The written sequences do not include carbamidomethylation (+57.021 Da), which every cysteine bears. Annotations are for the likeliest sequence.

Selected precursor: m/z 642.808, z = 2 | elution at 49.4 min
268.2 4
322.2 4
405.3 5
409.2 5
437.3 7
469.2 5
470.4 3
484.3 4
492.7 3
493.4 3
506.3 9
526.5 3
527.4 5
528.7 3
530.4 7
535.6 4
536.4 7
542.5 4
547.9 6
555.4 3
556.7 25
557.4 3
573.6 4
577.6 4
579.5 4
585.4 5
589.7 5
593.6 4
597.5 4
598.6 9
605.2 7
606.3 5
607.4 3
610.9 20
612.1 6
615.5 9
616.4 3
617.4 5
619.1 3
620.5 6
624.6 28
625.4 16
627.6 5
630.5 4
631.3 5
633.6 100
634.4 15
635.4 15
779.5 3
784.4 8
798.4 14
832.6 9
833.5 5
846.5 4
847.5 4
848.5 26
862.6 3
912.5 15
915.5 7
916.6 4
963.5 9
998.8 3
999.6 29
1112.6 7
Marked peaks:
268.2  b3-H2O
405.3  y3
469.2  b5-H2O
506.3  y4
556.7  y9(2+)
598.6  y10-H2O(2+)
617.4  y5-H2O
633.6  prec-H2O(2+)
635.4  y5
779.5  b7
798.4  y6
912.5  y7
999.6  y8
1112.6  y9
Leading candidate: ATISNYETGYR(+10) [0.99]
Bonds covered: 7 of 10
Protein's organism: Staphylococcus aureus
Neutral mass: 1283.601 Da

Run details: organism=Staphylococcus aureus subsp. aureus str. Newman. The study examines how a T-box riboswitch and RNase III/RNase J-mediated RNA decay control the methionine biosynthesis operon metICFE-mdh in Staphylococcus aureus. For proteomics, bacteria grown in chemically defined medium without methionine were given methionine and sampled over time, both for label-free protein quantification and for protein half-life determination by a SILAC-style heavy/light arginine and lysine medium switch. The peptides result from digestion with trypsin. The peptide ions were fragmented by CID. The fragment scans are low resolution (about ±0.5 m/z).